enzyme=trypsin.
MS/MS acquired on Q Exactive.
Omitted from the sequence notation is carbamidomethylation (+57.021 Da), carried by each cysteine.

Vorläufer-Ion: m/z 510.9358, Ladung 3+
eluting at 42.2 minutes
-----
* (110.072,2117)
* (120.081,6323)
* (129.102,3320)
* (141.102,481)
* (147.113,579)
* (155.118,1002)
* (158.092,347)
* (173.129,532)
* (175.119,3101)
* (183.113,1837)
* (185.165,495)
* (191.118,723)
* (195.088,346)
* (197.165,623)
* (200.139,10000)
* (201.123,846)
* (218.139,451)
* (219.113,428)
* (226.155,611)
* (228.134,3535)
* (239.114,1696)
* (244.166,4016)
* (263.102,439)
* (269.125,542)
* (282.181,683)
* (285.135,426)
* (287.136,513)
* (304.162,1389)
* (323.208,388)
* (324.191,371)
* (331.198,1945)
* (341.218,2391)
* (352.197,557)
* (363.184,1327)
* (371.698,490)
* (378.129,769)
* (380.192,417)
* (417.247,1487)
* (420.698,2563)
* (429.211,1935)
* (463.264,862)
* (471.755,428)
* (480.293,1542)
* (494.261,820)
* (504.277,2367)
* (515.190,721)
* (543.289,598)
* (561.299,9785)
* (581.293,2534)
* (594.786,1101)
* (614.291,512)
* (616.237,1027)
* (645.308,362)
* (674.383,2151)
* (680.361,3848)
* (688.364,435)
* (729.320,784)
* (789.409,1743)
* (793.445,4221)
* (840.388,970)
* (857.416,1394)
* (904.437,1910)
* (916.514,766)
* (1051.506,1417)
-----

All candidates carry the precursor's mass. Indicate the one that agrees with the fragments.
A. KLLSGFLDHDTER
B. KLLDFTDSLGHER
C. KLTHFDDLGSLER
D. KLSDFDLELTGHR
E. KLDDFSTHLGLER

Answer: C
Number of matched b and y ions: 3 for A, 3 for B, 15 for C, 2 for D and 4 for E.

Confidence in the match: high
Labelled peaks: 175.119 y1 +R | 304.162 y2 +E | 417.247 y3 +L | 504.277 y4 +S | 561.299 y5 +G | 674.383 y6 +L | 789.409 y7 +D | 904.437 y8 +D | 1051.506 y9 +F | 594.786 y10++ +H | 645.308 y11++ +T | 480.293 b4 | 371.698 b6++ +FD | 857.416 b7 +D | 429.211 b7++ | 158.092 y1-NH3 | 287.136 y2-NH3 | 543.289 y5-H2O | 463.264 b4-NH3 | 363.184 b6-NH3++ | 840.388 b7-NH3 | 420.698 b7-NH3++ | 173.129 internal SL-CO | 183.113 internal SL-H2O | 201.123 internal SL | 239.114 internal TH | 263.102 internal FD | 285.135 internal HF | 352.197 internal LTH | 378.129 internal FDD | 515.190 internal HFDD | 110.072 Imm-H | 120.081 Imm-F
Probable co-eluting peptide: NLLVSYSPK/2 at m/z 510.79, with 147.113 y1 | 228.134 b2 | 244.166 y2 | 331.198 y3 | 341.218 b3 | 494.261 y4 | 581.293 y5 | 680.361 y6 | 793.445 y7